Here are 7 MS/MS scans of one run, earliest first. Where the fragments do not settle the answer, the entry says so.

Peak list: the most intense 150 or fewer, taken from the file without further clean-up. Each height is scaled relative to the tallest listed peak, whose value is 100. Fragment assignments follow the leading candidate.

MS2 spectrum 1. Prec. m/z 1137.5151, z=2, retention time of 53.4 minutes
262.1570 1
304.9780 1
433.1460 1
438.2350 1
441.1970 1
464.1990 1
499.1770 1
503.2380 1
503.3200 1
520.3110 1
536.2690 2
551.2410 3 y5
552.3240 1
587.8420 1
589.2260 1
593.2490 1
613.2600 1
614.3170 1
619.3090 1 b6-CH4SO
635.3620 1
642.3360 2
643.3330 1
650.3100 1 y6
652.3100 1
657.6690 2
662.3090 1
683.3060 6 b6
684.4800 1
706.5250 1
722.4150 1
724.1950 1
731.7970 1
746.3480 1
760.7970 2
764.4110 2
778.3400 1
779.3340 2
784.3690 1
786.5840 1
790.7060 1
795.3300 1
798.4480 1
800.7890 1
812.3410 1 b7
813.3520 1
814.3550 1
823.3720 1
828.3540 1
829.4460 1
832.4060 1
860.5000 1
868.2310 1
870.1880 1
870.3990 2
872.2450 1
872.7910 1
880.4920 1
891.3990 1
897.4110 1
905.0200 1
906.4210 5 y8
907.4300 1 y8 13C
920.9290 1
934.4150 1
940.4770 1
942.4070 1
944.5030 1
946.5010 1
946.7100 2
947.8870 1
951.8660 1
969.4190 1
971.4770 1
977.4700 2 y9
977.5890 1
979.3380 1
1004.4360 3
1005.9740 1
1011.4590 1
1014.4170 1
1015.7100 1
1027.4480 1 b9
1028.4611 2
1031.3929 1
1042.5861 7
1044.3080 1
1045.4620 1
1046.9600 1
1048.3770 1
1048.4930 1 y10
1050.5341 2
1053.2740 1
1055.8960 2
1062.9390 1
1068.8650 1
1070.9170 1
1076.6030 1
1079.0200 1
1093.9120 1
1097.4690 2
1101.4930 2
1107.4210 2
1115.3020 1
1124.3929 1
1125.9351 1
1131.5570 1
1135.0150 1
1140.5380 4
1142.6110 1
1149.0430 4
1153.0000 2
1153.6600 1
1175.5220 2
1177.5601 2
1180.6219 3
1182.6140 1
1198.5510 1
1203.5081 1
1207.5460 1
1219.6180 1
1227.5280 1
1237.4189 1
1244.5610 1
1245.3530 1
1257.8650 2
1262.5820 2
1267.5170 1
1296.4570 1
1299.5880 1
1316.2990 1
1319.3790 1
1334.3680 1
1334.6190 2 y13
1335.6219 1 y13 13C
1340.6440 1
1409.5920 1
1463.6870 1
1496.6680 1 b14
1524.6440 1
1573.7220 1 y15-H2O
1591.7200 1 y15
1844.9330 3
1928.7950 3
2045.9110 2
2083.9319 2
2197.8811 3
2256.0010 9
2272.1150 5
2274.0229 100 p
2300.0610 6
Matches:
1) M(ox)LSTAYEQSAQAAQQVSDSSR (confidence 0.90)
Theoretical neutral mass: 2273.0230 Da

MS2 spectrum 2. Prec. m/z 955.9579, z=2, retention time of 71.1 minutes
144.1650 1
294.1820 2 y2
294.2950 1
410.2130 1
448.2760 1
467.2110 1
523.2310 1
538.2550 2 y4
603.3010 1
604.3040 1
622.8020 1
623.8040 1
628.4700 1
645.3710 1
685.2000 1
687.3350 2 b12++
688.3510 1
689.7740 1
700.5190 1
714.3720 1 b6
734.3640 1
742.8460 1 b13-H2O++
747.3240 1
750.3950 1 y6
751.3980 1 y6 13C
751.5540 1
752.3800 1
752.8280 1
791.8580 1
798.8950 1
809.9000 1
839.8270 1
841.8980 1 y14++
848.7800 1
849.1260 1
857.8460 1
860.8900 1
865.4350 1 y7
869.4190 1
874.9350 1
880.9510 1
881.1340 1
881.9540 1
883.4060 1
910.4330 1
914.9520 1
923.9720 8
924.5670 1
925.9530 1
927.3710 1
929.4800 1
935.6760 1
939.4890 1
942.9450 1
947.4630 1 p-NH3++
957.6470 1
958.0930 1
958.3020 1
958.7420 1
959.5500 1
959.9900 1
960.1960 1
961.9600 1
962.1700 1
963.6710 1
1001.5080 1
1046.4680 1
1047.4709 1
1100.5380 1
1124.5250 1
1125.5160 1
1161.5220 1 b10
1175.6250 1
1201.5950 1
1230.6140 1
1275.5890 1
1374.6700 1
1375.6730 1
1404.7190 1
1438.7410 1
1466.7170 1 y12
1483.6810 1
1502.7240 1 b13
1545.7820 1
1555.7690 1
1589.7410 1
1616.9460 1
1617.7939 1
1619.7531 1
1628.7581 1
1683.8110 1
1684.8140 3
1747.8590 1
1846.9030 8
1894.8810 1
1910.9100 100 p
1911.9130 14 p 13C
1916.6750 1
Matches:
1) LDSELRGM(ox)QDLVEDFK (confidence 0.60)

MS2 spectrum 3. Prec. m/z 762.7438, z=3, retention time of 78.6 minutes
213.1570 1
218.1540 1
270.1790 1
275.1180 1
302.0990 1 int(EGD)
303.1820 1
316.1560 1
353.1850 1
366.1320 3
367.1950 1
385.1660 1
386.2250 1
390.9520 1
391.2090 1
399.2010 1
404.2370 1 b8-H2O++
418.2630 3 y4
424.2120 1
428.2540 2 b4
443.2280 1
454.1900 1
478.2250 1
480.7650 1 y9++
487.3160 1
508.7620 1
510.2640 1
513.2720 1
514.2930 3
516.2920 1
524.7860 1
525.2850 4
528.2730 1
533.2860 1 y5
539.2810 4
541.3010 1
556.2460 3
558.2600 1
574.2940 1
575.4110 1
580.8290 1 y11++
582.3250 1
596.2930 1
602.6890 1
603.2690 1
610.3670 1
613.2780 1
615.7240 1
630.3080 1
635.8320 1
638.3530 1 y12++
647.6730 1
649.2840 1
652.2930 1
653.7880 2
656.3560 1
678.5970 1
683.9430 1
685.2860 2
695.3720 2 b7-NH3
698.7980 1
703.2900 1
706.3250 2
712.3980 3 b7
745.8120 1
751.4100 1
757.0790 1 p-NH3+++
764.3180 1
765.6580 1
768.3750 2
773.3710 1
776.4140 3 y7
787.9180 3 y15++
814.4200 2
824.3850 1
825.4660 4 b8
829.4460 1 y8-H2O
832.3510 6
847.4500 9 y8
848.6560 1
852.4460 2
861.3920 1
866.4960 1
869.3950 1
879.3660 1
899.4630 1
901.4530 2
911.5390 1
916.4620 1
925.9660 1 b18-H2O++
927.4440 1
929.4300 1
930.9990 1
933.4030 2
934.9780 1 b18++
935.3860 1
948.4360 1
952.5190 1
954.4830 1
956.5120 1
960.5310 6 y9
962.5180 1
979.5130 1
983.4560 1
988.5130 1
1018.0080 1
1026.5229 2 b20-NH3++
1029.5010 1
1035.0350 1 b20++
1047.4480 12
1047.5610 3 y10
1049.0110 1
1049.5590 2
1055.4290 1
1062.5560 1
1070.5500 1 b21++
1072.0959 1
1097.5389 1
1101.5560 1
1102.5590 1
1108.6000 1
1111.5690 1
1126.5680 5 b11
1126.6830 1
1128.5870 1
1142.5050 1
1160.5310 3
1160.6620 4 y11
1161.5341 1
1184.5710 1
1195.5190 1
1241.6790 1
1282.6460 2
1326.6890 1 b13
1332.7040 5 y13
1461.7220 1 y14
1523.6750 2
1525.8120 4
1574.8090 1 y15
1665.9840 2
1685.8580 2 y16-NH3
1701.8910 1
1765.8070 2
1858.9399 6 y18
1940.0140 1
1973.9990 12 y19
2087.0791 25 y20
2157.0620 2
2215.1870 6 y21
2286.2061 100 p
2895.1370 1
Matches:
1) AKLDGVQLEGDLSLADKDVTAK (confidence 0.99)
Theoretical neutral mass: 2285.2115 Da

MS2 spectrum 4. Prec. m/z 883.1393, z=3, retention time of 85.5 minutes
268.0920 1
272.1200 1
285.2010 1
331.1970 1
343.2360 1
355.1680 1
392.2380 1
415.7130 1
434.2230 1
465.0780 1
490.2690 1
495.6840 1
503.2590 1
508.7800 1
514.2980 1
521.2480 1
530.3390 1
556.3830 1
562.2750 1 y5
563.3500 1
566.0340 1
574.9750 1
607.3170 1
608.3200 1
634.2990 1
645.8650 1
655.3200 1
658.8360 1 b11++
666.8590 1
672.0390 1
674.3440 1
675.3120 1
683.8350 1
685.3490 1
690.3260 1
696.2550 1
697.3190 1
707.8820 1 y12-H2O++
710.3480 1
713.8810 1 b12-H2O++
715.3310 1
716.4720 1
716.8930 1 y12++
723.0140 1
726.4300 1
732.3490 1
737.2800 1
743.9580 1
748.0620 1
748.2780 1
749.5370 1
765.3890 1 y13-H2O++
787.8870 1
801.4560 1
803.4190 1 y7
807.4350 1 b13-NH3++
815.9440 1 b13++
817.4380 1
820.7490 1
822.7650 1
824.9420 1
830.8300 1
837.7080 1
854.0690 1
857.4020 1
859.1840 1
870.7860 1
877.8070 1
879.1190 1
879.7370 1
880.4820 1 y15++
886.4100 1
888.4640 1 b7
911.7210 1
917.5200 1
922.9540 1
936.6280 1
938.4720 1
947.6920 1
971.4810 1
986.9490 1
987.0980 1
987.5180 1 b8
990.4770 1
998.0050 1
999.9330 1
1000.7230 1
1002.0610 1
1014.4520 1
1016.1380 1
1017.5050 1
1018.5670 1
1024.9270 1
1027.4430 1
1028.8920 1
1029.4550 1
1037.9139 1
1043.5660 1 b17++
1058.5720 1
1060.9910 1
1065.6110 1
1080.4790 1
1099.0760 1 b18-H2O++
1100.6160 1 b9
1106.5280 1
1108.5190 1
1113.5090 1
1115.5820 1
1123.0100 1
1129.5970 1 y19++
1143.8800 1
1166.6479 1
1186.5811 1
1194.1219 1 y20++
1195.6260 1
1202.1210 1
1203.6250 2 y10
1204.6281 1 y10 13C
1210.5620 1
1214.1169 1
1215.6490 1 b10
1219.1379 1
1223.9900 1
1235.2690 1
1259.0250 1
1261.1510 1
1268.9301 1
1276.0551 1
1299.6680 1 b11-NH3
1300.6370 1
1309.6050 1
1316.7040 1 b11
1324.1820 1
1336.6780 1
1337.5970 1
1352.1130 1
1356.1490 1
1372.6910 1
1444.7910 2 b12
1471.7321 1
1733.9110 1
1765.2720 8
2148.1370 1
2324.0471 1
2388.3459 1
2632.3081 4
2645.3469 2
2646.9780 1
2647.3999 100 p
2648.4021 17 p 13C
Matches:
1) FLEQQNKVLDTKWTLLQEQGTK (confidence 0.60)

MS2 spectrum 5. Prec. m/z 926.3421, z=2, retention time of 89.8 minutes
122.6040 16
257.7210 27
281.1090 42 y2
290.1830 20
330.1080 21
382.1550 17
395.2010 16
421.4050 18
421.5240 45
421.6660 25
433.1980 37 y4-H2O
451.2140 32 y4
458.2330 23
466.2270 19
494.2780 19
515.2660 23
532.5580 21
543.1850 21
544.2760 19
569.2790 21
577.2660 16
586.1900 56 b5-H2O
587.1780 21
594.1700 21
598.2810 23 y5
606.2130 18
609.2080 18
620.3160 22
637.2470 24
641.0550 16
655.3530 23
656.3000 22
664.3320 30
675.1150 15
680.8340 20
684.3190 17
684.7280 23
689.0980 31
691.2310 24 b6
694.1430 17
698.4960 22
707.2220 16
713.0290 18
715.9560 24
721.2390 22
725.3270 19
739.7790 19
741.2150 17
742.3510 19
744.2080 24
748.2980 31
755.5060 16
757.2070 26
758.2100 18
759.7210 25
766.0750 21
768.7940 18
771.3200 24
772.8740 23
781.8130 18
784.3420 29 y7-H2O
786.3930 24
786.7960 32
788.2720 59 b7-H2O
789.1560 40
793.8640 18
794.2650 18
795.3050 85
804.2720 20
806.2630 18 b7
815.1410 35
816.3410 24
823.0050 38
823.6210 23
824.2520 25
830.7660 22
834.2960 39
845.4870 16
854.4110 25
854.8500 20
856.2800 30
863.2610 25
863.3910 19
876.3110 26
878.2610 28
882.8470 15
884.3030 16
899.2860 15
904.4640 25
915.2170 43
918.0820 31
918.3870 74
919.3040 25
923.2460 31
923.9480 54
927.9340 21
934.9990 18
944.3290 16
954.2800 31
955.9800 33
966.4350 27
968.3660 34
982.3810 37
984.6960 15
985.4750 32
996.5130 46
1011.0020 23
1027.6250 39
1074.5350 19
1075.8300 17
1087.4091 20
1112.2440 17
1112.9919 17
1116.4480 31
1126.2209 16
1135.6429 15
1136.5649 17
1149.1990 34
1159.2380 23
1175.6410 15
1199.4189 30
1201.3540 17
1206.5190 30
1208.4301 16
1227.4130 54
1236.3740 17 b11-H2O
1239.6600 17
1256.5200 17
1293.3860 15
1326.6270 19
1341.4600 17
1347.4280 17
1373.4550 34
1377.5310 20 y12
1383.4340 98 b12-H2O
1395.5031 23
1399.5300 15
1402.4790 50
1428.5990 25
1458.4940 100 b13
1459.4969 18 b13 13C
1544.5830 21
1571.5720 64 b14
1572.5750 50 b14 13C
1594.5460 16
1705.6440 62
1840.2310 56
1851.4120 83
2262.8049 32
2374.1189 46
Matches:
1) EESEESDEDM(ox)GFGLFD (confidence 0.90)
Theoretical neutral mass: 1850.6676 Da

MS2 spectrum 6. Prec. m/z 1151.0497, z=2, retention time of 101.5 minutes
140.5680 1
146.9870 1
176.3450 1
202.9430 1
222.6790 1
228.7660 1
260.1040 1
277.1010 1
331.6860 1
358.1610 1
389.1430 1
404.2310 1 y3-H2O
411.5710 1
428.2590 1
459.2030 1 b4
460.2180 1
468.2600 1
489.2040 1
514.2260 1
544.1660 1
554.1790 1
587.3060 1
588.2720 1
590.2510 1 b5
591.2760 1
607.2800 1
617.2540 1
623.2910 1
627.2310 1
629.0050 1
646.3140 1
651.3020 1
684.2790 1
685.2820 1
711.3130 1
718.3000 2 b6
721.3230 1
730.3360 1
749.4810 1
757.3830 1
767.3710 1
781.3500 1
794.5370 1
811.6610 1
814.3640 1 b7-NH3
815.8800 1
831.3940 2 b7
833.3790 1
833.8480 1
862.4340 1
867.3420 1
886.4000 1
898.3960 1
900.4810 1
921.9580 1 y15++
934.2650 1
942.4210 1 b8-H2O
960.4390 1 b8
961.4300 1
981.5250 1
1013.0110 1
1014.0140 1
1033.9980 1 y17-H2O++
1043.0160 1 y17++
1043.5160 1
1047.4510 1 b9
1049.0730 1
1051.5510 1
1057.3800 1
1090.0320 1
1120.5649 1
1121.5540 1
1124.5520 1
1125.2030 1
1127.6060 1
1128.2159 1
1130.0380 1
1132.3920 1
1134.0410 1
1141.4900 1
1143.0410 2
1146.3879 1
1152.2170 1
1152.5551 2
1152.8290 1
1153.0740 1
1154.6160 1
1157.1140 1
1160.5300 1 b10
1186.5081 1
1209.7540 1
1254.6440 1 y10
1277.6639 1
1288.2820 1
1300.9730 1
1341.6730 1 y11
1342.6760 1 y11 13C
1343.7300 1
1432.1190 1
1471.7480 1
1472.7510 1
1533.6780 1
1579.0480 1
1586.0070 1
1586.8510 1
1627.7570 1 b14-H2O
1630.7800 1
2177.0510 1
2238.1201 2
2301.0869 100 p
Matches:
1) TDLEMQIESLNEELAYM(ox)KK (confidence 0.60)

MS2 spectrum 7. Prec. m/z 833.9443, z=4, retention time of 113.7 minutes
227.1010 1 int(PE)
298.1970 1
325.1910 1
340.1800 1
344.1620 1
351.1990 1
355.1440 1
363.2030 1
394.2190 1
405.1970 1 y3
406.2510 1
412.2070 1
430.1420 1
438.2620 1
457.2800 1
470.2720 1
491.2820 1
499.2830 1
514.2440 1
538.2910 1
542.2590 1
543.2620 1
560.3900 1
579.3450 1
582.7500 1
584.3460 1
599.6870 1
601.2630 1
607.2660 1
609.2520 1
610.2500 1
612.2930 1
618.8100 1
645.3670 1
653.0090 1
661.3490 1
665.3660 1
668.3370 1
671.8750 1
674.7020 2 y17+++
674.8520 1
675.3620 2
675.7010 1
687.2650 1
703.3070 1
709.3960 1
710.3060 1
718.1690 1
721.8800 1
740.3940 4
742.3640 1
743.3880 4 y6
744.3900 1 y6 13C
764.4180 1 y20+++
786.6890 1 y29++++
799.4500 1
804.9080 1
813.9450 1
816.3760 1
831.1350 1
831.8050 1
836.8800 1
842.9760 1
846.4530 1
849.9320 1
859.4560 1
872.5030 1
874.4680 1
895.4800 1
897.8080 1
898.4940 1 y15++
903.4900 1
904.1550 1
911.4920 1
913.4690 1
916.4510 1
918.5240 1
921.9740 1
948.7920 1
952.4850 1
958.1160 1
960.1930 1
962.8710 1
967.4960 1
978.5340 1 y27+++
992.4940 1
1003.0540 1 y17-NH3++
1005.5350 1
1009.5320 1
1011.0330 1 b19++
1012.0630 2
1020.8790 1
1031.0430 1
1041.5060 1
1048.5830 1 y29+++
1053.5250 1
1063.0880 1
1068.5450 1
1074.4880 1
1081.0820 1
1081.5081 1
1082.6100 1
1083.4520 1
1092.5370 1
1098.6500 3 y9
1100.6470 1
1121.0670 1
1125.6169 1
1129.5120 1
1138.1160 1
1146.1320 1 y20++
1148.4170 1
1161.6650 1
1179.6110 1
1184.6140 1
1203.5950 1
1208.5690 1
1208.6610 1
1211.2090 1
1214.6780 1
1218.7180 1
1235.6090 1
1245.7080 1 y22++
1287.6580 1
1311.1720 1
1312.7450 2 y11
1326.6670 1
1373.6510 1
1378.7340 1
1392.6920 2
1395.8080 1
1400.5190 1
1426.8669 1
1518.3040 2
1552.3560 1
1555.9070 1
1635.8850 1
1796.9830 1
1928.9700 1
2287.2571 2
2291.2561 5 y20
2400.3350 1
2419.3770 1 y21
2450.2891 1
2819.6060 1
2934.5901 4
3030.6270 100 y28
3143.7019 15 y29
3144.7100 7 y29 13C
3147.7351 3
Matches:
1) (ac)-M(ox)IPGGLSEAKPATPEIQEIVDKVKPQLEEK (confidence 0.90)
Theoretical neutral mass: 3331.7585 Da

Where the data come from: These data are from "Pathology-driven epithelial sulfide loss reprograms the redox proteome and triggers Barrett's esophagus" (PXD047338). The sample originates from Homo sapiens. Sample details: material: esophageal biopsy. Digestion enzyme: trypsin. MS used: timsTOF Pro 2.